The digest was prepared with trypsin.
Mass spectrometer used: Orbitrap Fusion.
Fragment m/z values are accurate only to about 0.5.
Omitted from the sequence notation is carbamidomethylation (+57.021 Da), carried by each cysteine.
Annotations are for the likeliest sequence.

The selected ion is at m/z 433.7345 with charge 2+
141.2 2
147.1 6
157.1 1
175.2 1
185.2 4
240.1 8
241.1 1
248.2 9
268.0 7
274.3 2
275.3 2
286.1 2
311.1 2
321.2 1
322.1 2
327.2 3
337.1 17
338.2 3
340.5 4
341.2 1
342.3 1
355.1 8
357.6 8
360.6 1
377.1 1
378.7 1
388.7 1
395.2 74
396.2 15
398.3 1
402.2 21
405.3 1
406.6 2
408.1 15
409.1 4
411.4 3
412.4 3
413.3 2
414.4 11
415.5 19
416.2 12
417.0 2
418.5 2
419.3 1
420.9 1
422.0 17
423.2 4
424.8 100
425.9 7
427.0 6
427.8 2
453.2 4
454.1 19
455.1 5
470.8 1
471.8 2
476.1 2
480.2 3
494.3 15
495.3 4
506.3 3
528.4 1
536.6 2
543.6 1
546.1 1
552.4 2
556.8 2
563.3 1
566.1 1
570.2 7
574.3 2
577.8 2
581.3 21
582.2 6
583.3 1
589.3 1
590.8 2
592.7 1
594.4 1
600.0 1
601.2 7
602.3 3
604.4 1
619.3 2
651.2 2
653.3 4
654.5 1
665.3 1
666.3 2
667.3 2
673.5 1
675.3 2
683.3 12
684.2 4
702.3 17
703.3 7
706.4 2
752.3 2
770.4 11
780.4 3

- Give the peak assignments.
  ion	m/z
y1	147.1
y2	248.2
y3	395.2
y4	494.3
y5	581.3
b6	619.3
b3-H2O	268.0
b4-H2O	355.1
b5-H2O	454.1
b7-H2O	702.3
p-H2O^2	424.8
y3 iso1	396.2
b5-H2O iso1	455.1
y4 iso1	495.3
y5 iso1	582.2
b7-H2O iso1	703.3

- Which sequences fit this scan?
  EGVSVFTK
How sure: confident, 99%
Next best: n/a

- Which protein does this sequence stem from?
  Uncharacterized protein (KP509_22G046700, A0A8T2S7F2), residues 222 to 229.

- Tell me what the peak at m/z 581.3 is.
  m/z 581.3 is assigned as y5, that is, the last 5 residues (SVFTK), charge 1+.